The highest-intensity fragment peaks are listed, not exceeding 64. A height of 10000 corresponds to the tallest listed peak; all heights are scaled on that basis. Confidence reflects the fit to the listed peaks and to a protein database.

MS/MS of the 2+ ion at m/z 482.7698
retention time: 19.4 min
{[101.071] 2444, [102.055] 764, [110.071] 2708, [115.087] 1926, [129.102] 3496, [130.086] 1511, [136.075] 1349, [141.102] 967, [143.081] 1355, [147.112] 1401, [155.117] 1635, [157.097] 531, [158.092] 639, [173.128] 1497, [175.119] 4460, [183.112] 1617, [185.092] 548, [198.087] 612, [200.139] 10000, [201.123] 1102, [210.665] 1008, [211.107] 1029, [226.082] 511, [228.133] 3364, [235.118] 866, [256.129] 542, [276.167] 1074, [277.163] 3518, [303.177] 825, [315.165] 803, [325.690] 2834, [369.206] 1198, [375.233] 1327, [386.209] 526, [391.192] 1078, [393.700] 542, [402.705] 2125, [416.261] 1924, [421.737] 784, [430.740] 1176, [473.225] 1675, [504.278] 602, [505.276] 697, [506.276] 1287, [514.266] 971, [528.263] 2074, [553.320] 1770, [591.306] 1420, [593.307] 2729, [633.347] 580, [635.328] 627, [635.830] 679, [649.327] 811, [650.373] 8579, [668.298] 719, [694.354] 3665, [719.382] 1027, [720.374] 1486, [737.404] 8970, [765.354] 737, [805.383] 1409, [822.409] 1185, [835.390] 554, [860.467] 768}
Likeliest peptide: NLSPHLQR
P(correct): 0.50
Alternatives: NISPHLQR [0.50]
The sequence fits with Ile and with Leu.
Neutral mass: 963.525 Da
Ions assigned (first sequence):
101.071  immonium Q
110.071  immonium H
157.097  internal SP-CO
158.092  y_1-NH3
173.128  internal LS-CO
175.119  y_1
183.112  internal LS-H2O
185.092  internal SP
200.139  a_2
201.123  internal LS
211.107  b_2-NH3
228.133  b_2
235.118  internal PH
277.163  y_4 2+
303.177  y_2
315.165  b_3
325.690  y_5 2+
369.206  y_6 2+
416.261  y_3
553.320  y_4
633.347  y_5-NH3
650.373  y_5
720.374  y_6-NH3
737.404  y_6

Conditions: For digestion, trypsin was used. Acquisition instrument: Q Exactive HF.